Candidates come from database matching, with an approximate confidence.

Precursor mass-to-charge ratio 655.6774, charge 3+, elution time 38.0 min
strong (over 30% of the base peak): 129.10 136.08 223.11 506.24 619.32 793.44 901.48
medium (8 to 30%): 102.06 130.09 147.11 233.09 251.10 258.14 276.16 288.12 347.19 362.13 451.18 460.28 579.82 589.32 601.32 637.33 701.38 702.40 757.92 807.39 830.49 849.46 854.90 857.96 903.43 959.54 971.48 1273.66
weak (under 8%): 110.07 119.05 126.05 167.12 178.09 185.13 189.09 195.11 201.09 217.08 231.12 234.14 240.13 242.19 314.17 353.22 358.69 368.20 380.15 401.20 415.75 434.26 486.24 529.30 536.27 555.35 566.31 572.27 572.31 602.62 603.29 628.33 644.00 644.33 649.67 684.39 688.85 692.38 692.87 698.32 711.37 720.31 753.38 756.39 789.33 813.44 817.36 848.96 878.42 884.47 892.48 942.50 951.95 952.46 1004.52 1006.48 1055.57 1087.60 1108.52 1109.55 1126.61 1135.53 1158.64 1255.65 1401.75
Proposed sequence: YSEALKDAQEKLELAEK - 0.99
PTMs: none
Error: +0.1 ppm
Bonds covered: 16 of 16
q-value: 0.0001
Neutral mass: 1964.010 Da
Order taken from the database: none
Labelled peaks:
y1: 147.11
y2: 276.16
y3: 347.19
y4: 460.28
y5: 589.32
y6: 702.40
y7: 830.49
y7^2+: 415.75
y8: 959.54
y9: 1087.60
y10: 1158.64
y10^2+: 579.82
y11: 1273.66
y11^2+: 637.33
y12: 1401.75
y12^2+: 701.38
y13^2+: 757.92
y14^2+: 793.44
y14^3+: 529.30
y15^2+: 857.96
y15^3+: 572.31
y16^2+: 901.48
y16^3+: 601.32
b2: 251.10
b3: 380.15
b4: 451.18
b7: 807.39
b8: 878.42
b9: 1006.48
b10: 1135.53
b12^2+: 688.85
b13^2+: 753.38
y1-H2O: 129.10
y1-NH3: 130.09
y2-H2O: 258.14
y6-H2O: 684.39
y11-H2O: 1255.65
y11-H2O^2+: 628.33
y12-NH3^2+: 692.87
y15-H2O^2+: 848.96
y16-H2O^2+: 892.48
b2-H2O: 233.09
b3-H2O: 362.13
a2: 223.11
prec-H2O^3+: 649.67
internal-AL: 185.13
internal-SE-CO: 189.09
internal-EA: 201.09
internal-SE: 217.08
internal-LK: 242.19
internal-SEA: 288.12
internal-EAL: 314.17
internal-SEAL: 401.20
immonium E: 102.06
immonium Y: 136.08
y15-H2O^2+ isotope: 849.46
Another precursor seems to contribute: RSFDIPPPPMDEKHPYYNSISK/4 at m/z 655.32, with y2 234.14, y4 434.26, b4 506.24, b5 619.32, y6 711.37, y8 971.48

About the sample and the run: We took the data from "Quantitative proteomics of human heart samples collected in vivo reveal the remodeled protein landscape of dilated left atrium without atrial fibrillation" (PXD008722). The origin of the sample is Homo sapiens. Sample details: material: right atrium biopsy; clinical group: mitral valve regurgitation; fraction: 10. The digestion used trypsin. Setup: Q Exactive, HCD.